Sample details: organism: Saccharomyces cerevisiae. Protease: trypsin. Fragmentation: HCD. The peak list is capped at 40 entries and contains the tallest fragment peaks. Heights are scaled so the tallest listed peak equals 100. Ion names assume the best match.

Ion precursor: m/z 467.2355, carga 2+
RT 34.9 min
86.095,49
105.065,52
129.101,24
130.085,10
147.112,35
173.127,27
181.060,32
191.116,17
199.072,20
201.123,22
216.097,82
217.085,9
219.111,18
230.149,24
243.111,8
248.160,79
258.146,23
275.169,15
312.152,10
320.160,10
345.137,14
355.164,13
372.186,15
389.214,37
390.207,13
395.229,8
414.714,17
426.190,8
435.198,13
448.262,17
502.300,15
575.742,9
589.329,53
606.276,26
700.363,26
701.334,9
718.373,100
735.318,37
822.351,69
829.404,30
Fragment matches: y1 +K (147.112) | y2 +Q (275.169) | y3 +N (389.214) | y4 +I (502.300) | y5 +S (589.329) | y6 +E (718.373) | b2 +SQ (216.097) | b3 +E (345.137) | y1-18 (129.101) | y1-17 (130.085) | y2-17 (258.146) | y3-17 (372.186) | y6-18 (700.363) | y7-17 (829.404) | y7-18(2+) (414.714) | b2-17 (199.072) | internal SI-28 (173.127) | internal SI (201.123) | Imm-L/I (86.095)
Top hit: SQESINQK
Match confidence: 99%
Molecular formula: C37H64N12O16 | Precursor mass error: +0.1 ppm | Backbone bonds with an ion: 6 of 7 | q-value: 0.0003 | Neutral mass: 932.456 Da | Residues whose order the peaks leave open: S1-Q2